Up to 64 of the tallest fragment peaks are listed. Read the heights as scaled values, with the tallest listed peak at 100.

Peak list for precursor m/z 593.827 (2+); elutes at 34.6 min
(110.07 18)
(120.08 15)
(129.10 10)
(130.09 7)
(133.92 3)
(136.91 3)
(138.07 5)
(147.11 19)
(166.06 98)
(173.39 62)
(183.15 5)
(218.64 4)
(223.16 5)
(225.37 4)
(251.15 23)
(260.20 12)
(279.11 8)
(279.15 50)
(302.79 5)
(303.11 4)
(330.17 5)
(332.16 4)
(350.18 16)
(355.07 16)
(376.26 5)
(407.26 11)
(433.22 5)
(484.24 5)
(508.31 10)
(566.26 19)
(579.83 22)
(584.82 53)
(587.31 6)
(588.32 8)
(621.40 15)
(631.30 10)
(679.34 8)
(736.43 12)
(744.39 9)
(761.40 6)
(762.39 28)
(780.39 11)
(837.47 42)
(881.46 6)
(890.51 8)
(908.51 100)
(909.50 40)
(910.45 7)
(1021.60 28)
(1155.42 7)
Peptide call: [Formyl]-HIATDLTFIK
Reliability: high, 90%
Bond coverage: 9 of 9 | Source protein: Putative ABC transporter-binding protein (FEAC_27220, A0A0D8FQH5) | Residues: 340-349 | Protein's organism: Ferrimicrobium acidiphilum
Peak assignments: 110.07 is Imm-H, 120.08 is Imm-F, 129.10 is y1-H2O, 130.09 is y1-NH3, 138.07 is a1, 147.11 is y1, 166.06 is b1, 251.15 is a2, 260.20 is y2, 279.15 is b2, 350.18 is b3, 407.26 is y3, 433.22 is b4-H2O, 508.31 is y4, 566.26 is b5, 584.82 is parent-H2O++, 621.40 is y5, 679.34 is b6, 736.43 is y6, 762.39 is b7-H2O, 780.39 is b7, 837.47 is y7, 890.51 is y8-H2O, 908.51 is y8, 1021.60 is y9

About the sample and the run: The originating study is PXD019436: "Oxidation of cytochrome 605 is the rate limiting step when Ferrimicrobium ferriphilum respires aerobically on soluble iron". The sample was taken from Ferrimicrobium acidiphilum DSM 19497. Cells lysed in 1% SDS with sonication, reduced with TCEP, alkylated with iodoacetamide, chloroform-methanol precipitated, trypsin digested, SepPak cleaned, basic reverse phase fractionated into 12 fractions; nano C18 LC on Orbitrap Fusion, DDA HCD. Recorded for this sample: run type: fraction series; strain: DSM 19497; material: cells; fraction: basic reverse phase fraction 11. The proteins were cleaved with trypsin. Acquisition details: instrument Orbitrap Fusion, fragmentation HCD.